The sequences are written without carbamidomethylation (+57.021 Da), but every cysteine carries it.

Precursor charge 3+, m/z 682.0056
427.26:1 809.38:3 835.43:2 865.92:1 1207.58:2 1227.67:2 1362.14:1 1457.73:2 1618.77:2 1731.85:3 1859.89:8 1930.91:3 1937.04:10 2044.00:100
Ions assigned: {"y9": 1227.67, "y11 +DD": 1457.73, "y12²⁺ +C": 809.38, "y13²⁺ +L": 865.92, "y14 +E": 1859.89, "y15 +A": 1930.91, "b4": 427.26, "precursor": 2044.00}
Proposed peptide: IAELCDDPK(+86.04)ERDDILR 0.35

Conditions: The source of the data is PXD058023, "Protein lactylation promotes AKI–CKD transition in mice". Sample: Mus musculus. The sample: material: kidney. The protein sample was treated with trypsin for digestion. Which instrument? timsTOF Pro. Note that fragments of known charge are reported as if singly charged.